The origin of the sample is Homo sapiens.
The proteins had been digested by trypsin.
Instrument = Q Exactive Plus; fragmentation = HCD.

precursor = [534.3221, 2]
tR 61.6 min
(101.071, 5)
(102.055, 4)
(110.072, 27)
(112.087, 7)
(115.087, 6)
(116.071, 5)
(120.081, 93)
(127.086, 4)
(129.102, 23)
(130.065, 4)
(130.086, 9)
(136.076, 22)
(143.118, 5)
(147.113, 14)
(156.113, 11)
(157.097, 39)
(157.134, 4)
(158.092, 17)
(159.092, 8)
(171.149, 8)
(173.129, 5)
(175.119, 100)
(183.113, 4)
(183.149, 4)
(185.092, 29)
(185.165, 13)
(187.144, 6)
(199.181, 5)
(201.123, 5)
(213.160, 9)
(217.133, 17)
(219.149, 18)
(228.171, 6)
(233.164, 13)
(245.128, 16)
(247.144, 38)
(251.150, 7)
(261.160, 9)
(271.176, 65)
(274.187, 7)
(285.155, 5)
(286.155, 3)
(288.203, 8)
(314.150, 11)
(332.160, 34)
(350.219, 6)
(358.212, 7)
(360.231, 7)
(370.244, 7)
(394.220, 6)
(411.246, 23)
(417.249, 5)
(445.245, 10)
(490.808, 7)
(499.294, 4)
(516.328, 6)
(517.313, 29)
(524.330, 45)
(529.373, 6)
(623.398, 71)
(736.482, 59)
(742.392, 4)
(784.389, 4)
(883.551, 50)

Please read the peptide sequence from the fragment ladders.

Precursor m/z = 534.3221, charge = 2+, neutral mass = 1066.630 Da.

y series, read from the C-terminus, starting from water plus a proton (19.018):
y1 175.119: +156.101 = R
y2 274.187: +99.068 = V
y3 411.246: +137.059 = H
y4 524.330: +113.084 = L/I
y5 623.398: +99.068 = V
y6 736.482: +113.084 = L/I
y7 883.551: +147.069 = F
Going from the last y ion to the whole peptide (MH+): 184.09 = possibly P + S

b ladder as read from the N-terminus, with a proton (1.007) as the base:
b2 185.092: +184.085 = possibly P + S
b3 332.160: +147.068 = F
b4 445.245: +113.085 = L/I

Combined: [184.085]FLVLHVR. These steps give only the mass of each gap. Leu and Ile weigh the same, so both are written L.

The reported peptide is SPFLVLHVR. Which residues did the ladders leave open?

- SP: calculated 184.085, observed 184.085
The whole peptide comes to 1066.629 Da, against 1066.630 measured.

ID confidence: confident
Matched peaks:
ion	m/z
immonium H	110.072
immonium R-NH3	112.087
immonium F	120.081
a2	157.097
y1-NH3	158.092
y1	175.119
b2	185.092
internal-LV-CO	185.165
internal-LV	213.160
internal-PF-CO	217.133
internal-FL-CO	233.164
internal-PF	245.128
internal-LH	251.150
internal-FL	261.160
y2	274.187
b3-H2O	314.150
b3	332.160
internal-VLH	350.219
internal-PFL	358.212
y6-NH3++	360.231
y3-NH3	394.220
y3	411.246
a4	417.249
b4	445.245
y8++	490.808
y4	524.330
y5	623.398
y6	736.482
y7	883.551